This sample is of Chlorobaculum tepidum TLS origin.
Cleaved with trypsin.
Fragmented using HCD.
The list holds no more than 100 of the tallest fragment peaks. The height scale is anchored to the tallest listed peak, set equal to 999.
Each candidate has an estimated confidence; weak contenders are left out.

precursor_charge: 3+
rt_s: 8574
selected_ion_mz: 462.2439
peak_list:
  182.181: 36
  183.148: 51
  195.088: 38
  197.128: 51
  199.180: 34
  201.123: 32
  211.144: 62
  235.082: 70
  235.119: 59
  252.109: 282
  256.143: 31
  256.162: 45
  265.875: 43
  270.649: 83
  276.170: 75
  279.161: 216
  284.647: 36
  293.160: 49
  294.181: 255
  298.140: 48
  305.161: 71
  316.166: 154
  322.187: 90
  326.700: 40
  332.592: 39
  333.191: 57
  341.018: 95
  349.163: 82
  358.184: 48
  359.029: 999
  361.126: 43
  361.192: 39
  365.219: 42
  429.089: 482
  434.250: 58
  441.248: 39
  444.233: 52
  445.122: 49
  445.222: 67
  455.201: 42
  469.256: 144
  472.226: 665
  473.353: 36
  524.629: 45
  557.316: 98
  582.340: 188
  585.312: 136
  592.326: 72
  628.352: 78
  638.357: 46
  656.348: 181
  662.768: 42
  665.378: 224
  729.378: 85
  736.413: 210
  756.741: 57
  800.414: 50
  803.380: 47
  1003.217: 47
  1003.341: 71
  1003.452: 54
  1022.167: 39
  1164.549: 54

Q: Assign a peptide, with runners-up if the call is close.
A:
  SRNNIAM(+15.99)LFFR | 99%

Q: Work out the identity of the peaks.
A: 284.647 is b5-NH3^2, 293.160 is b5^2, 305.161 is y2-NH3, 322.187 is y2, 358.184 is b3, 444.233 is a4, 455.201 is b4-NH3, 469.256 is y3, 472.226 is b4, 557.316 is a5, 582.340 is y4, 585.312 is b5, 628.352 is a6, 656.348 is b6, 665.378 is y5-CH4SO, 729.378 is y5, 736.413 is y6-CH4SO, 800.414 is y6, 803.380 is b7

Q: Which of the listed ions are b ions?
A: b3, b4, b5, b6 and b7.